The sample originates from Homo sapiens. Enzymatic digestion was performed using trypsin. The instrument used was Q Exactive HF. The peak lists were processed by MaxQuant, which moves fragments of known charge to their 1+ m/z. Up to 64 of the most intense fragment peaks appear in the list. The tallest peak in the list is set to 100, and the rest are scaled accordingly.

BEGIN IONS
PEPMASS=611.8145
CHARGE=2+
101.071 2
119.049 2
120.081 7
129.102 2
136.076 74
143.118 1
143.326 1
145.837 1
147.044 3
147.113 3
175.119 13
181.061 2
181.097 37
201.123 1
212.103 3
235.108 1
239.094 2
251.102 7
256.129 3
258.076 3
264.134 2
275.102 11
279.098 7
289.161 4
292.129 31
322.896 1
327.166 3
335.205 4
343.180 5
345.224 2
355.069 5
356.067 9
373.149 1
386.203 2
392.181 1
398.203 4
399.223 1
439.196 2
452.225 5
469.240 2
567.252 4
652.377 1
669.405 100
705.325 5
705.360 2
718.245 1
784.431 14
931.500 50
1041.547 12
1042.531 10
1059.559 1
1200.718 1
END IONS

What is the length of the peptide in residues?
Its length is 10 residues.

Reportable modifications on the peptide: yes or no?
No, there is none to report.

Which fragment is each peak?
mz,ion
175.119,y1 +R
345.224,y3 +GI
669.405,y6 +PNL
335.205,y6 2+
784.431,y7 +D
931.500,y8 +F
1059.559,y9 +Q
292.129,b2 +YQ
439.196,b3 +F
652.377,y6-NH3
1041.547,y9-H2O
1042.531,y9-NH3
275.102,b2-NH3
264.134,a2
212.103,internal PN
101.071,imm(Q)
120.081,imm(F)
136.076,imm(Y)

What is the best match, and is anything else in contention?
YQFDPNLGIR, high

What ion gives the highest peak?
m/z 669.405 is y6: the last 6 residues (PNLGIR), charge 1+.

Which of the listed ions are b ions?
b2 and b3.

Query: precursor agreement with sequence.
We calculate m/z 611.8144, so the error is +0.2 ppm.

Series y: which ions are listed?
y1, y3, y6, y7, y8 and y9.